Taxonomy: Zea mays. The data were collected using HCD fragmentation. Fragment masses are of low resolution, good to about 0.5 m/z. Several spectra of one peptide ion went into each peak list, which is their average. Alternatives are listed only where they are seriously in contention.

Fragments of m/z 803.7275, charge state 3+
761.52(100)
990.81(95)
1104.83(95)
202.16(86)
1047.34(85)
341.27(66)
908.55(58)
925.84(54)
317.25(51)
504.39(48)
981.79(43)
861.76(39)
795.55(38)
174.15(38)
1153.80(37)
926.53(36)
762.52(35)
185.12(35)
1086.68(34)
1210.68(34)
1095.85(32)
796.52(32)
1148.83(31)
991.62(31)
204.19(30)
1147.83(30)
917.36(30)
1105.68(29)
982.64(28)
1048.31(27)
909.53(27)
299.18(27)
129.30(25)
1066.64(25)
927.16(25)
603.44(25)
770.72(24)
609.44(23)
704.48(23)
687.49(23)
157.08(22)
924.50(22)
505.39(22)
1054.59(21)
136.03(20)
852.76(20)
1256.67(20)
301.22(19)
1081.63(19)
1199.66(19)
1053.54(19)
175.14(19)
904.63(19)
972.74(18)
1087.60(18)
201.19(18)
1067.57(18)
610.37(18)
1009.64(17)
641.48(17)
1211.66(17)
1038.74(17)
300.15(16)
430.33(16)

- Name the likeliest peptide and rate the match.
  NSDLEELRELGSGTFGTVYHGK - 99%

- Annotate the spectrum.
  y2+: 204.19
y3+: 341.27
y4+: 504.39
y5+: 603.44
y6+: 704.48
y7+: 761.52
y8+: 908.55
y9+: 1009.64
y10+: 1066.64
y11+: 1153.80
y12+: 1210.68
y16++: 861.76
y17++: 925.84
y18++: 990.81
y19++: 1047.34
y20++: 1104.83
b2+: 202.16
b3+: 317.25
b4+: 430.33
b9+: 1086.68
b10+: 1199.66
b11+: 1256.67
y1-H2O+: 129.30
y6-NH3+: 687.49
b2-NH3+: 185.12
b3-H2O+: 299.18
a2+: 174.15
imm(Y): 136.03
y4+ isotope: 505.39
y7+ isotope: 762.52
y8+ isotope: 909.53
y10+ isotope: 1067.57
b9+ isotope: 1087.60
y12+ isotope: 1211.66